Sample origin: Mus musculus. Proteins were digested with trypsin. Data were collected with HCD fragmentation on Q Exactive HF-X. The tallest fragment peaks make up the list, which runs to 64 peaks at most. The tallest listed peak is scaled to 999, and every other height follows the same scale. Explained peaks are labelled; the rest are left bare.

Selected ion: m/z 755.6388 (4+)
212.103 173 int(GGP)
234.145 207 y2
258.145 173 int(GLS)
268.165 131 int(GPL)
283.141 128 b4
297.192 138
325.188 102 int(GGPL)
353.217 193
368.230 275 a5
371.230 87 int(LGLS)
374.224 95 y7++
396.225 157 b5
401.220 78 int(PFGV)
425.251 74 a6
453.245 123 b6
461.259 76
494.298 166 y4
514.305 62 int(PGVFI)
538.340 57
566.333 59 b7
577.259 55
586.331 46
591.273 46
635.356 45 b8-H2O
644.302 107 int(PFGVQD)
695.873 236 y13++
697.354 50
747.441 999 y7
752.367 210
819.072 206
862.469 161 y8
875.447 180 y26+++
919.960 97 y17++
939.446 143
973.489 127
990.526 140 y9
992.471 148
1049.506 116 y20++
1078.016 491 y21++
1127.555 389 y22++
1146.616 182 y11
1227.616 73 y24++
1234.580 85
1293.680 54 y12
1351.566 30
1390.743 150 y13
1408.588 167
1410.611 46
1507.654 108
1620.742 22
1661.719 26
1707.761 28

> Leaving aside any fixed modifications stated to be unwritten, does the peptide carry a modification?
No modification to report.

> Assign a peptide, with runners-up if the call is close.
AGGPLGLSIVGGSDHSSHPFGVQDPGVFISK
Posterior probability: 99%
Runners-up: none in contention

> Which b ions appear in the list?
b4, b5, b6 and b7.

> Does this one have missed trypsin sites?
Zero missed sites.